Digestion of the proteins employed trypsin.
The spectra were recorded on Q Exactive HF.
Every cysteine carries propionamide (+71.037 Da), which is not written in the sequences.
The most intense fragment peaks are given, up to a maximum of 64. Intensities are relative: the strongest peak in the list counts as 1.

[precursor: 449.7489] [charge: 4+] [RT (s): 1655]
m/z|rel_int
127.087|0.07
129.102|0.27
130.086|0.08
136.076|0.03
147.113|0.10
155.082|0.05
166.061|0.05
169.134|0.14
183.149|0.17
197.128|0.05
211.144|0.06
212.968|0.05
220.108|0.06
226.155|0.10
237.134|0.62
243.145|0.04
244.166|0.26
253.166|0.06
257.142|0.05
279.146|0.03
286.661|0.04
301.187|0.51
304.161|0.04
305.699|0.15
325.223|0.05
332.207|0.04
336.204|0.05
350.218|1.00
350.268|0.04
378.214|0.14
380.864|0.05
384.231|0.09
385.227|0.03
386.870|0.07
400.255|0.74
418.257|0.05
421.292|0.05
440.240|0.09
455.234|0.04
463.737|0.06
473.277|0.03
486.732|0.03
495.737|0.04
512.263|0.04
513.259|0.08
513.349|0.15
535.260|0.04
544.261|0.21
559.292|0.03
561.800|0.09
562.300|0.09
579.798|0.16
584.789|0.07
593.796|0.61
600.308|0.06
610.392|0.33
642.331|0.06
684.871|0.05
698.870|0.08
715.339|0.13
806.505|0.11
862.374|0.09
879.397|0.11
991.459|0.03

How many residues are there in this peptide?
It has 16 residues.

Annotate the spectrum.
- 127.087: b(2)-NH3++
- 129.102: y(1)-H2O
- 130.086: y(1)-NH3
- 147.113: y(1)
- 155.082: internal-GP
- 169.134: internal-PV-CO
- 183.149: internal-PI-CO
- 197.128: internal-PV
- 211.144: internal-PI
- 226.155: y(2)-H2O
- 244.166: y(2)
- 253.166: b(2)-NH3
- 257.142: b(4)++
- 301.187: y(3)
- 305.699: y(6)++
- 325.223: internal-KPV
- 384.231: b(3)
- 400.255: y(4)
- 486.732: b(8)-H2O++
- 495.737: b(8)++
- 535.260: b(9)-H2O++
- 544.261: b(9)++
- 584.789: b(10)-H2O++
- 593.796: b(10)++
- 600.308: b(5)
- 610.392: y(6)
- 642.331: b(11)++
- 698.870: b(12)++
- 715.339: b(6)
- 806.505: y(8)
- 862.374: b(7)

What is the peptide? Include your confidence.
LRNESDM[Oxidation]KPVPIVGPK
P(correct): 99%
Runners-up: none in contention

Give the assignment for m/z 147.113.
The annotation at m/z 147.113 is y(1), which stands for the last residue (K), charge 1+.

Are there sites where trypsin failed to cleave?
missed=1; after R2.